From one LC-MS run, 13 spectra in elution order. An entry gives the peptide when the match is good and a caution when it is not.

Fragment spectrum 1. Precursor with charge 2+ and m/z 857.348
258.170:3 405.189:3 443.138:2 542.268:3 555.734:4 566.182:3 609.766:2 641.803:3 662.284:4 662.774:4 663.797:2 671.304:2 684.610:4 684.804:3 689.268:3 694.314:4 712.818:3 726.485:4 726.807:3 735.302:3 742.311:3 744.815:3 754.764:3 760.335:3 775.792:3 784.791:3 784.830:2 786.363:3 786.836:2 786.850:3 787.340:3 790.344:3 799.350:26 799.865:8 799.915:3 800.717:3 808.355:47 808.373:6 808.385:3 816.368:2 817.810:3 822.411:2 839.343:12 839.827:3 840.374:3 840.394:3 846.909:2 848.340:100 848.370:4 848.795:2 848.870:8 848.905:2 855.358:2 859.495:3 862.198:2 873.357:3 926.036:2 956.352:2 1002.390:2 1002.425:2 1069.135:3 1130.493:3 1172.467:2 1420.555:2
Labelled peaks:
| m/z | ion |
|---|---|
| 873.357 | y7 |
| 1002.390 | y8 +E |
| 1130.493 | y9 +K |
| 742.311 | y12^2 +S[Phospho]VS |
| 956.352 | b8 |
| 855.358 | y7-18 |
| 566.182 | b5-18 |
| 1420.555 | b12-18 |
| 735.302 | b13-98^2 |
| 775.792 | b13-17^2 |
| 808.355 | p-98^2 |
| 848.340 | p-18^2 |
ID: ETS[Phospho]VSKEDTDHEEK - low; alternatively ETSVS[Phospho]KEDTDHEEK - low; alternatively ET[Phospho]SVSKEDTDHEEK - very low
The doubt is over which residue is modified.
Observed mass: 1712.681 Da

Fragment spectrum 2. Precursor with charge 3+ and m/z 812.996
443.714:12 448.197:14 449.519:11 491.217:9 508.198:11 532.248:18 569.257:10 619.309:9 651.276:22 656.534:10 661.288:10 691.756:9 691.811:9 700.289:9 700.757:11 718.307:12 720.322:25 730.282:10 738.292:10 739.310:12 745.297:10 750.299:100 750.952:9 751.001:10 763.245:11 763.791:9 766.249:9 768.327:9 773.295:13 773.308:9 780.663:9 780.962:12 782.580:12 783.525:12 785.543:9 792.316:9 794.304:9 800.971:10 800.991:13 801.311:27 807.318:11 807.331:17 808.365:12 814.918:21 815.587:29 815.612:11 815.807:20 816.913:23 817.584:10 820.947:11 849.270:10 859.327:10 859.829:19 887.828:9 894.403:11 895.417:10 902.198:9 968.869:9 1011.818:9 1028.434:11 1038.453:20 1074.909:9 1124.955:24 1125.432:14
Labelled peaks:
| m/z | ion |
|---|---|
| 532.248 | y5 |
| 720.322 | y7 +TS |
| 894.403 | y9 +SS |
| 491.217 | y10^2 +S |
| 1038.453 | y11 +G |
| 569.257 | y12^2 +V |
| 1124.955 | y22^2 |
| 750.299 | y22^3 |
| 815.807 | b16^2 |
| 859.327 | b17^2 +S |
| 1074.909 | b21^2 |
| 651.276 | b13-98^2 |
| 691.756 | b13-17^2 |
| 763.791 | b15-17^2 |
| 807.318 | p-17^3 |
| 859.829 | b17^2+i |
ID: STPES[Phospho]GDSDKESVGSSSTSNEGGR - very low; alternatively STPESGDSDKES[Phospho]VGSSSTSNEGGR - very low; alternatively STPESGDS[Phospho]DKESVGSSSTSNEGGR - very low; alternatively ST[Phospho]PESGDSDKESVGSSSTSNEGGR - very low
The doubt is over which residue is modified.
Observed mass: 2435.966 Da

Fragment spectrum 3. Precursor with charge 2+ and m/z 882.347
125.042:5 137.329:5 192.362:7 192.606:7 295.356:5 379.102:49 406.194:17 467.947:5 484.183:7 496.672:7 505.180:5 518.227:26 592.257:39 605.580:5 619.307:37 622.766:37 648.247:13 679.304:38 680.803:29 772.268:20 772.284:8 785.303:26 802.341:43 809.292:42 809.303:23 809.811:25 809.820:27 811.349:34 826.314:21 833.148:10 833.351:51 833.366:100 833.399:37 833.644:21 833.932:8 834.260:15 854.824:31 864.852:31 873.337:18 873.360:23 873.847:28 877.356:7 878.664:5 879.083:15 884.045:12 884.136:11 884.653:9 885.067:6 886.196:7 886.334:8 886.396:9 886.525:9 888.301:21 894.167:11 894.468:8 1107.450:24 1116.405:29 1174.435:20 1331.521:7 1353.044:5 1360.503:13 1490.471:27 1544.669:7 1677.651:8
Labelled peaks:
| m/z | ion |
|---|---|
| 406.194 | y4 |
| 592.257 | y6 +GE |
| 1107.450 | y10 |
| 622.766 | y11^2 +H |
| 679.304 | y12^2 +L |
| 772.268 | b5 |
| 809.292 | b13^2 |
| 379.102 | a2 |
| 833.366 | p-98^2 |
| 873.337 | p-18^2 |
| 873.847 | p-17^2 |
ID: YY[Phospho]LHDDREGEGSDK - moderate; alternatively Y[Phospho]YLHDDREGEGSDK - very low
The doubt is over which residue is modified.
Observed mass: 1762.679 Da

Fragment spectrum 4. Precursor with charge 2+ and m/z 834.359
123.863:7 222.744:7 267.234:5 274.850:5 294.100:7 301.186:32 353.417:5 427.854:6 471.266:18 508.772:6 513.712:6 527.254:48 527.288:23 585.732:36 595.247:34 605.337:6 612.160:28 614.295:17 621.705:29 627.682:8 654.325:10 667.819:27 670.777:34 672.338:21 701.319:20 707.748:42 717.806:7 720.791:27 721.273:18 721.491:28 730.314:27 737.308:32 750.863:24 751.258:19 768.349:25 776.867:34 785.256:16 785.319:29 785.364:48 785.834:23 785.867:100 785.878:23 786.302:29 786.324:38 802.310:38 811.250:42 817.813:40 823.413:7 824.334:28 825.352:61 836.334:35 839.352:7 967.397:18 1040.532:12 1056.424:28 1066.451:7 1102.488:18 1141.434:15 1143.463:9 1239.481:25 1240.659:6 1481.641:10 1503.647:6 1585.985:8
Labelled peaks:
| m/z | ion |
|---|---|
| 301.186 | y3 +GPK |
| 672.338 | y7 |
| 967.397 | y10 +S[Phospho]GA |
| 1141.434 | y12 +SS |
| 527.254 | b6 |
| 614.295 | b7 +S |
| 701.319 | b8 +S |
| 1239.481 | b14 |
| 654.325 | y7-18 |
| 785.364 | p-98^2 |
| 825.352 | p-18^2 |
ID: NQGGGLSSS[Phospho]GAGEGQGPK - moderate; alternatively NQGGGLSS[Phospho]SGAGEGQGPK - very low
The doubt is over which residue is modified.
Observed mass: 1666.703 Da

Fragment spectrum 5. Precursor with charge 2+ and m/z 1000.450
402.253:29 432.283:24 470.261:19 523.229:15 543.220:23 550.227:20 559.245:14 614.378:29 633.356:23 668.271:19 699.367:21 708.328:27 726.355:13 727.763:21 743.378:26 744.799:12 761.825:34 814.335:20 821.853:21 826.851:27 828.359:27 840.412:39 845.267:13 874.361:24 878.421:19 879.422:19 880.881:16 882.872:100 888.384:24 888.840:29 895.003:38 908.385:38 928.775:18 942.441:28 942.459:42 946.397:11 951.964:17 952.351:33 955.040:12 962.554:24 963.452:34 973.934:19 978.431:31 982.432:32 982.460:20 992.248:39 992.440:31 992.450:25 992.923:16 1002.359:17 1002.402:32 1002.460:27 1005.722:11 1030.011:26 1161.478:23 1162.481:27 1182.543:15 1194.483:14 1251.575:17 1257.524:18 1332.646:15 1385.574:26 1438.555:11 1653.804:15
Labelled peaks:
| m/z | ion |
|---|---|
| 668.271 | y5 |
| 878.421 | y7 +PL |
| 1257.524 | y10 +PTT[Phospho] |
| 1385.574 | y11 +Q |
| 908.385 | y16^2 |
| 743.378 | b8 |
| 840.412 | b9 +P |
| 1332.646 | b13 |
| 726.355 | b8-17 |
| 879.422 | y7+i |
ID: LAGGQTSQPTT[Phospho]PLTS[Phospho]PQR - low; alternatively LAGGQTSQPT[Phospho]TPLTS[Phospho]PQR - very low; alternatively LAGGQTSQPTT[Phospho]PLT[Phospho]SPQR - very low
The doubt is over which residue is modified.
Observed mass: 1998.885 Da

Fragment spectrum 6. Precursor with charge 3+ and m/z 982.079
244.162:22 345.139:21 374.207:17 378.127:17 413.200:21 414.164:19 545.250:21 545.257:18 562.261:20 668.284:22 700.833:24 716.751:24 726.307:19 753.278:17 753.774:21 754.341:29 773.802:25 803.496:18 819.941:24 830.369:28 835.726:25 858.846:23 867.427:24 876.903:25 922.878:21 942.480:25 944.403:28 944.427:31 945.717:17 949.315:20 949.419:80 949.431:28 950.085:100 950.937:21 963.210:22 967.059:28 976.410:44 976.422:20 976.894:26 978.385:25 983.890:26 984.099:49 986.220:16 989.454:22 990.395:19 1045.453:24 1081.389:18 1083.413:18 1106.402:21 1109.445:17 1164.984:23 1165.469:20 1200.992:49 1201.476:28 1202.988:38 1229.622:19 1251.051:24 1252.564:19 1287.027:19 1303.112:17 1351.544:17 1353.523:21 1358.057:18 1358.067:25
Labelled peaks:
| m/z | ion |
|---|---|
| 244.162 | y2 +PK |
| 1081.389 | y9 |
| 753.278 | y12^2 +KS[Phospho]E |
| 1164.984 | y19^2 |
| 345.139 | b3 +TEN |
| 545.257 | b5 +SL |
| 1045.453 | b18^2 |
| 414.164 | b4-18 |
| 949.419 | p-98^3 |
| 976.410 | p-17^3 |
| 753.774 | y12^2+i |
ID: TENSLANENQQPIKS[Phospho]EPES[Phospho]EGEEPK - high
Observed mass: 2943.215 Da

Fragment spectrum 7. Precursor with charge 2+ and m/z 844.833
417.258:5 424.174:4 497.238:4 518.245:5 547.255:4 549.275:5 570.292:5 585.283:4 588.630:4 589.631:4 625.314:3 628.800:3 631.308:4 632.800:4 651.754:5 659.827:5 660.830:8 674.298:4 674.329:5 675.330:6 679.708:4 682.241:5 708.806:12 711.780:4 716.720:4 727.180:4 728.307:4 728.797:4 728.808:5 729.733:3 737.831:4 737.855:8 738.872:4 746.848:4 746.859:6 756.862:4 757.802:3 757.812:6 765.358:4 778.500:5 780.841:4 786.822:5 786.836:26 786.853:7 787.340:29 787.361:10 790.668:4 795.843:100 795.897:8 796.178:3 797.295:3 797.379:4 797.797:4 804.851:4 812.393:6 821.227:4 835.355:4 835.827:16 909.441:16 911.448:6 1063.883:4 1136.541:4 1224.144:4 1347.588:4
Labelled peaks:
| m/z | ion |
|---|---|
| 675.330 | y5 |
| 812.393 | y6 +H |
| 909.441 | y7 +P |
| 1347.588 | y11 |
| 674.298 | y11^2 |
| 757.802 | y12^2 +S[Phospho] |
| 1136.541 | y10-98 |
| 625.314 | y11-98^2 |
| 708.806 | y12-98^2 |
| 682.241 | b7-98 |
| 795.843 | p-98^2 |
| 835.827 | p-18^2 |
ID: SSS[Phospho]LGST[Phospho]PHEELER - low; alternatively SSS[Phospho]LGS[Phospho]TPHEELER - very low
The doubt is over which residue is modified.
Observed mass: 1687.651 Da

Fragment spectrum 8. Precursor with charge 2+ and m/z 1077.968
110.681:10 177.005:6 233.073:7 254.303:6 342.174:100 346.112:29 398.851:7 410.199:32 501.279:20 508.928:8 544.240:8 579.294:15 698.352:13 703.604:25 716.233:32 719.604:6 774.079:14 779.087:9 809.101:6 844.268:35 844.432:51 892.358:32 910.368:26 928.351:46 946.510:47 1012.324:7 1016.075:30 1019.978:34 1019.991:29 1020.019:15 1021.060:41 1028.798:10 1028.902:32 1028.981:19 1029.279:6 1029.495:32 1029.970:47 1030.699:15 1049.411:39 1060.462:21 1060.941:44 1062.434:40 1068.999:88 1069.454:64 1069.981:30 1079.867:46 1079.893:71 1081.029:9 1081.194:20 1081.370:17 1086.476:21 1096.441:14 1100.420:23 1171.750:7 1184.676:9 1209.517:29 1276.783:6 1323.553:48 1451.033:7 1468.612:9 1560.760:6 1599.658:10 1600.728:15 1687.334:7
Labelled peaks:
| m/z | ion |
|---|---|
| 501.279 | y5 |
| 342.174 | b3 +NQV |
| 910.368 | b8 |
| 1096.441 | b10 +GE |
| 1209.517 | b11 +L |
| 1323.553 | b12 +N |
| 698.352 | b7-98 |
| 892.358 | b8-18 |
| 1028.981 | p-98^2 |
| 1069.454 | p-17^2 |
ID: NQVVS[Phospho]STNGELNTDDPTAGR - low; alternatively NQVVSS[Phospho]TNGELNTDDPTAGR - very low; alternatively NQVVSSTNGELNT[Phospho]DDPTAGR - very low; alternatively NQVVSST[Phospho]NGELNTDDPTAGR - very low
The doubt is over which residue is modified.
Observed mass: 2153.921 Da

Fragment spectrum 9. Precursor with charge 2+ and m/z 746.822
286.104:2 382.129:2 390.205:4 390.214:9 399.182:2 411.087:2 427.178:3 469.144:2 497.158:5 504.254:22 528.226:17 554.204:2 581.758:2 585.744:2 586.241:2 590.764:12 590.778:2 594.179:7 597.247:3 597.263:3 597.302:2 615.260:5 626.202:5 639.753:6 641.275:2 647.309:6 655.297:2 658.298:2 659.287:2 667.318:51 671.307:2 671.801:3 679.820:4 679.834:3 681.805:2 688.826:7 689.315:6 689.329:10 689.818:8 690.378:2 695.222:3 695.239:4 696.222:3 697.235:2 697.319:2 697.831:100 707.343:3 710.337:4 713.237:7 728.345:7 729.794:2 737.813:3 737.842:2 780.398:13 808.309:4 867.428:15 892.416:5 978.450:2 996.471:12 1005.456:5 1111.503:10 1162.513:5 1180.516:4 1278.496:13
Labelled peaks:
| m/z | ion |
|---|---|
| 390.214 | y3 +SQR |
| 504.254 | y4 +N |
| 667.318 | y5 +Y |
| 780.398 | y6 +I |
| 867.428 | y7 +S |
| 996.471 | y8 +E |
| 1111.503 | y9 +D |
| 1278.496 | y10 +S[Phospho] |
| 639.753 | y10^2 |
| 497.158 | b4 |
| 626.202 | b5 +E |
| 713.237 | b6 +S |
| 978.450 | y8-18 |
| 1180.516 | y10-98 |
| 590.764 | y10-98^2 |
| 647.309 | y11-98^2 |
| 399.182 | b4-98 |
| 528.226 | b5-98 |
| 615.260 | b6-98 |
| 695.222 | b6-18 |
| 728.345 | b7-98 |
| 808.309 | b7-18 |
| 1005.456 | b9-98 |
| 697.831 | p-98^2 |
| 737.813 | p-18^2 |
ID: TLS[Phospho]DESIYNSQR - very high
Observed mass: 1491.629 Da

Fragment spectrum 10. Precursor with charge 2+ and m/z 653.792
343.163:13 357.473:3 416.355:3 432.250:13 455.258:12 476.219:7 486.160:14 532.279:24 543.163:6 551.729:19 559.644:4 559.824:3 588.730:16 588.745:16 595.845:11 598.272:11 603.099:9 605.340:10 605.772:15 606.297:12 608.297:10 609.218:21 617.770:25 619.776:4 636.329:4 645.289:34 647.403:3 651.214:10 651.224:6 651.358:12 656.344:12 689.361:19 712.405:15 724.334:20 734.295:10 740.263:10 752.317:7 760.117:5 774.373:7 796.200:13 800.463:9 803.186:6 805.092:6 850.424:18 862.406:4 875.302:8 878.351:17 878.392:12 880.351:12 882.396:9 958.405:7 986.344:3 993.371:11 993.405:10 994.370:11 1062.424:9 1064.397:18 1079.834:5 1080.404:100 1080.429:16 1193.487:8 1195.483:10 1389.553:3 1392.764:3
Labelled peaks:
| m/z | ion |
|---|---|
| 651.224 | y4 |
| 878.351 | y6 +NL |
| 993.371 | y7 +D |
| 1080.404 | y8 +S |
| 1193.487 | y9 +I |
| 588.730 | y9-17^2 |
| 343.163 | int(DNL) |
| 994.370 | y7+i |
ID: IISDNLTY[Phospho]C[Carbamidomethyl]K - very high
Observed mass: 1305.569 Da

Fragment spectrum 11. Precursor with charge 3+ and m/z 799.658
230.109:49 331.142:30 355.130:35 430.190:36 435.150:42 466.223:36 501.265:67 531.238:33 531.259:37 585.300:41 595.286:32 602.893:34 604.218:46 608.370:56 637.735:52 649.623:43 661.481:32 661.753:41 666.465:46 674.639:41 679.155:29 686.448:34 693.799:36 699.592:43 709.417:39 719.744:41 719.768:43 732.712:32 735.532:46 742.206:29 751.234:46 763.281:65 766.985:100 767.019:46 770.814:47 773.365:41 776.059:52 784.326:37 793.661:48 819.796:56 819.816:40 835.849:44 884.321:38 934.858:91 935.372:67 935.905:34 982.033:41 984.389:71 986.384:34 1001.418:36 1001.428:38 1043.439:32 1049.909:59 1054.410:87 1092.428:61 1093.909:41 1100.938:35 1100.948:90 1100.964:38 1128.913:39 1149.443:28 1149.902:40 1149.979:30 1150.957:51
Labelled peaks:
| m/z | ion |
|---|---|
| 719.744 | y12^2 |
| 819.816 | y14^2 +LS |
| 884.321 | y15^2 +E |
| 934.858 | y16^2 +T |
| 984.389 | y17^2 +V |
| 1092.428 | y19^2 +SE |
| 1149.443 | y21^2 +GG |
| 430.190 | b5 |
| 1054.410 | b20^2 |
| 766.985 | p-98^3 |
| 793.661 | p-18^3 |
ID: VGGSEVTELSGSGHDSSY[Phospho]YDDR - very low; alternatively VGGSEVTELSGSGHDSSYY[Phospho]DDR - very low; alternatively VGGSEVTELSGSGHDSS[Phospho]YYDDR - very low; alternatively VGGSEVTELSGSGHDS[Phospho]SYYDDR - very low
The doubt is over which residue is modified.
Observed mass: 2395.952 Da

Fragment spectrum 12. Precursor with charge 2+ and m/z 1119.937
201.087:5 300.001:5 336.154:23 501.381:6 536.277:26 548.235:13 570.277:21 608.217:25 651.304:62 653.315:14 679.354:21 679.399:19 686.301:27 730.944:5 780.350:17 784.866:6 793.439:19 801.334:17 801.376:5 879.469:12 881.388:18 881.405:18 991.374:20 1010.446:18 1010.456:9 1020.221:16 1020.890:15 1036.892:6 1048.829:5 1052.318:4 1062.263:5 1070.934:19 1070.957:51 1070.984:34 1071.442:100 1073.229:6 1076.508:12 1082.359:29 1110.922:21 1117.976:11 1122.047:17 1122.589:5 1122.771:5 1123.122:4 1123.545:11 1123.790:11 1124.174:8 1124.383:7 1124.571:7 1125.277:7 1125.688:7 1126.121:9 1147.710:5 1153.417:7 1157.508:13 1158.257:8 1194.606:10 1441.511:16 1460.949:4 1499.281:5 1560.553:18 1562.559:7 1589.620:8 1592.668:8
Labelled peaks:
| m/z | ion |
|---|---|
| 536.277 | y4 |
| 651.304 | y5 +D |
| 780.350 | y6 +E |
| 881.405 | y7 +T |
| 1010.446 | y8 +E |
| 1157.508 | y9 +F |
| 1589.620 | y13 |
| 1082.359 | b9 |
| 1441.511 | b12-18 |
| 1070.934 | p-98^2 |
| 1110.922 | p-18^2 |
ID: T[Phospho]PEELDDSDFETEDFDVR - moderate; alternatively TPEELDDS[Phospho]DFETEDFDVR - very low
The doubt is over which residue is modified.
Observed mass: 2237.859 Da

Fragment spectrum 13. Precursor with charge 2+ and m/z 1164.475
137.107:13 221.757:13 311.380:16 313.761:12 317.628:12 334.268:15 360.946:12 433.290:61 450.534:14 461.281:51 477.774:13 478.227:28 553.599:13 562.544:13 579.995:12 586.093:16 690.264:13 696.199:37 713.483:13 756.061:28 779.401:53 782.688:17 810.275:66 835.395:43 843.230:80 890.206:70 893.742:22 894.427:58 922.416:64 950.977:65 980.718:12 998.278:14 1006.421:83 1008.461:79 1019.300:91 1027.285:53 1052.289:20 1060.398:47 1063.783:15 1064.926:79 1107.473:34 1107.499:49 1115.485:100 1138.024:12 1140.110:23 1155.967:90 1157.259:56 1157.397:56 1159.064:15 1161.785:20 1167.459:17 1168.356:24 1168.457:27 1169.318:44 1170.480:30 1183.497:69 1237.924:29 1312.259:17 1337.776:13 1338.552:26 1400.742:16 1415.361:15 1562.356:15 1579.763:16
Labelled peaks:
| m/z | ion |
|---|---|
| 478.227 | y4 |
| 779.401 | y7 +TLS |
| 894.427 | y8 +D |
| 461.281 | b4 |
| 835.395 | b8 |
| 922.416 | b9 +S |
| 433.290 | a4 |
| 1115.485 | p-98^2 |
| 1155.967 | p-17^2 |
ID: LSLFSDGDSS[Phospho]ESEDTLSSSER - very low; alternatively LSLFSDGDSSES[Phospho]EDTLSSSER - very low; alternatively LSLFSDGDS[Phospho]SESEDTLSSSER - very low
The doubt is over which residue is modified.
Observed mass: 2326.935 Da

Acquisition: This sample is of Homo sapiens origin. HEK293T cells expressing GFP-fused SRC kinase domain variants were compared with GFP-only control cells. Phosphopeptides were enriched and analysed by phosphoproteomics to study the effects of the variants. The sample: strain: HEK293T; material: cell lysate; extract: TiO2 phosphopeptide enrichment. Digested with trypsin.